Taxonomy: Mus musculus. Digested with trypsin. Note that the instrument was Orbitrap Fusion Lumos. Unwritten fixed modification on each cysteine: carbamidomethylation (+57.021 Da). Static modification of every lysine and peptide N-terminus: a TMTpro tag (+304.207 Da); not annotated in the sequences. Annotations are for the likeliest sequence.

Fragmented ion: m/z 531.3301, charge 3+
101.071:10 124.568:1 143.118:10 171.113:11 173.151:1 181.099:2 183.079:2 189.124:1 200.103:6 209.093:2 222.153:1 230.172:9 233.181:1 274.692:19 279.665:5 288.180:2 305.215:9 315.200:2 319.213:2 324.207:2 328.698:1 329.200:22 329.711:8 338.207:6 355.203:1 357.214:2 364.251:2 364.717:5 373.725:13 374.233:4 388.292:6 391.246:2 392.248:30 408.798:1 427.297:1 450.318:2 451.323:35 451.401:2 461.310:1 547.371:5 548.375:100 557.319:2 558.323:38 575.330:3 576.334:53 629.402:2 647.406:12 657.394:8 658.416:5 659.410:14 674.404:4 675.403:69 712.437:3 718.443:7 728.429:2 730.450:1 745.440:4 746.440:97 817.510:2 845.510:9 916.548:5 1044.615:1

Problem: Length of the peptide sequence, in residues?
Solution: 10 residues long.

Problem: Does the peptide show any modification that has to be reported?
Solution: No, there is none to report.

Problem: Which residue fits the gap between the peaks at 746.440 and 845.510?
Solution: With a residue mass of 99.068, valine (V) matches the gap of 99.070.

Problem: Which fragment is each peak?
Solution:
y1	451.323
y2	548.375
y2 2+	274.692
b1	392.248
b3	576.334
b4	675.403
b5	746.440
b6	845.510
b7	916.548
b8	1044.615
y3-NH3	659.410
y4-NH3	730.450
b3-H2O	558.323
b4-H2O	657.394
b5-H2O	728.429
a1	364.251
a2	461.310
a4	647.406
a5	718.443
a6	817.510
int(VA-CO)	143.118
int(VA)	171.113
int(AQ)	200.103
int(SVAV)	357.214
Q immonium	101.071
whole tag	305.215

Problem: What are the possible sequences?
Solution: SPSVAVAQPK
Assignment confidence: 99%
Competing matches: -

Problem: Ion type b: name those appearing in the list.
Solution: b1, b3, b4, b5, b6, b7 and b8.

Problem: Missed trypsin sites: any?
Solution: No, none.

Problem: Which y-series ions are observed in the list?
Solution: y1 and y2.